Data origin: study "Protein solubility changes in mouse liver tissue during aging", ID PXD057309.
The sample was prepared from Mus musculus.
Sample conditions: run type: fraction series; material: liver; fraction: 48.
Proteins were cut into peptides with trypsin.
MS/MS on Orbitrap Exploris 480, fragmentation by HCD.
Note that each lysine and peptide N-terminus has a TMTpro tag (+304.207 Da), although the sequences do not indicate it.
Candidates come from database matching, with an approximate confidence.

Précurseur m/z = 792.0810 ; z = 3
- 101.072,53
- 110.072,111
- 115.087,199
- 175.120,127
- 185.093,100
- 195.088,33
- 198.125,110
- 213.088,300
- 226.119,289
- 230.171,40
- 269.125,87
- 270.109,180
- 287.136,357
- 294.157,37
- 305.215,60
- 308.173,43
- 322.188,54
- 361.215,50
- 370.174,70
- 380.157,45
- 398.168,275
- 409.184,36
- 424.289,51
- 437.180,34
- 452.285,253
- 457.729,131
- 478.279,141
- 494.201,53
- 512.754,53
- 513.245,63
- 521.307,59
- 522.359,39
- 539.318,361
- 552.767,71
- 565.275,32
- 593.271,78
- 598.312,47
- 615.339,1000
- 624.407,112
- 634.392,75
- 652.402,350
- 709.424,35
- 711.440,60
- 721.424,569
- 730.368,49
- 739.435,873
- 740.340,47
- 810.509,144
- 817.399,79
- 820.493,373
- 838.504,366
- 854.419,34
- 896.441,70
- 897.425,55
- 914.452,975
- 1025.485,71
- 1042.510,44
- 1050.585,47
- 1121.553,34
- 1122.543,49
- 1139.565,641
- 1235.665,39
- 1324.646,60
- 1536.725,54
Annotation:
175.120 → y1+
322.188 → y2+
478.279 → y4+
615.339 → y5+
308.173 → y5++
730.368 → y6+
817.399 → y7+
914.452 → y8+
457.729 → y8++
1042.510 → y9+
1139.565 → y10+
1324.646 → y12+
1536.725 → y14+
452.285 → b1+
539.318 → b2+
652.402 → b3+
739.435 → b4+
838.504 → b5+
1050.585 → b7+
1235.665 → b9+
598.312 → y5-NH3+
896.441 → y8-H2O+
897.425 → y8-NH3+
1025.485 → y9-NH3+
512.754 → y9-H2O++
513.245 → y9-NH3++
1121.553 → y10-H2O+
1122.543 → y10-NH3+
521.307 → b2-H2O+
634.392 → b3-H2O+
721.424 → b4-H2O+
820.493 → b5-H2O+
424.289 → a1+
624.407 → a3+
711.440 → a4+
810.509 → a5+
185.093 → int. PS
195.088 → int. HG
198.125 → int. QP-CO
213.088 → int. PD
226.119 → int. QP
270.109 → int. PDG
294.157 → int. HGV
398.168 → int. PDGQ
409.184 → int. DHGV
437.180 → int. PSDH
494.201 → int. PSDHG
593.271 → int. PSDHGV
101.072 → Imm-Q
110.072 → Imm-H
305.215 → tag ion
Proposed sequence: FSISVPDGQPQPSDHGVFR (99%)
PTMs: only the fixed ones | Molecular formula: C100[13C]7H161N27[15N]2O32 | Precursor error: +7.3 ppm | Intensity explained: 89% | Bond coverage: 15 of 18 | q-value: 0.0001 | Source protein: Cytochrome P450 (Cyp2d22, Q9JKY7) | Protein's organism: Mus musculus | Order not fixed by the main ion series: P6-D7, G8-Q9, G16-V17